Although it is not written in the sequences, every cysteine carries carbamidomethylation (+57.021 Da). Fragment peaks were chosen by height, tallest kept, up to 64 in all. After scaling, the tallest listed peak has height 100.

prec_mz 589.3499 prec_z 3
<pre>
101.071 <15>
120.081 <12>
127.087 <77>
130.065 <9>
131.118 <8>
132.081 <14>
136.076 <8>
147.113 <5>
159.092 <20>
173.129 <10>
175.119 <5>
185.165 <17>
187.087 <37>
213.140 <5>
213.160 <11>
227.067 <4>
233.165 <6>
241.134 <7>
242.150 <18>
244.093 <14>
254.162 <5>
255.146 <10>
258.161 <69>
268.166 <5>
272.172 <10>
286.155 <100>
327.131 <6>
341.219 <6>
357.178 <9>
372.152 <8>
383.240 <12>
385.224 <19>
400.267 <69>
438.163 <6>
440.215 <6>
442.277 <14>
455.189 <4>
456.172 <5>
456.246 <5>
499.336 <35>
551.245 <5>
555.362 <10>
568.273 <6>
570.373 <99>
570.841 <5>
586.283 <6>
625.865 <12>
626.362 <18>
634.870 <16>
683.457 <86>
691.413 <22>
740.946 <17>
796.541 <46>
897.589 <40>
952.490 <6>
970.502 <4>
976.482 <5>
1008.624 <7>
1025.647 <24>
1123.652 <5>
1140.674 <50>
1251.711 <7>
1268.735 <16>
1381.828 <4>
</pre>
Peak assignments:
ion	m/z
y1 +K	147.11
y3 +PR	400.27
y4 +V	499.34
y5 +A	570.37
y6 +I	683.46
y7 +L	796.54
y8 +T	897.59
y9 +Q	1025.65
y10 +D	1140.67
y10++	570.84
y11 +Q	1268.74
y11++	634.87
y12 +L	1381.83
y12++	691.41
y13++ +V	740.95
b2 +VW	286.16
b3 +V	385.22
b5 +LQ	626.36
b8 +DQT	970.50
y3-NH3	383.24
y9-NH3	1008.62
y10-NH3	1123.65
y11-NH3	1251.71
y11-H2O++	625.87
b8-H2O	952.49
a2	258.16
int. VL-CO	185.17
int. VL	213.16
int. LQ	242.15
int. QD	244.09
int. PR	254.16
int. AVP	268.17
int. VLQ	341.22
int. LQD	357.18
int. QDQ	372.15
int. VLQD	456.25
immonium Q	101.07
immonium W	159.09
Candidate: VWVLQDQTLIAVPRK (firm)
Chemical formula: C82H136N22O21; Theoretical neutral mass: 1765.0250 Da; Precursor mass error: +1.6 ppm; Matched intensity: 76%; Cleavages seen: 12 of 14; Protein: Interleukin-36 alpha (IL36A, Q9UHA7); Residues: 22-36; Species: Homo sapiens; Measured neutral mass: 1765.028 Da

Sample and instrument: organism=Homo sapiens. Conditions of this sample: material: stimulated saliva; extract: LysC and trypsin digest; method: nano-LC C18 reversed phase, Q Exactive HF, top12 DDA HCD. Proteins were digested with trypsin. Fragmentation mode: HCD.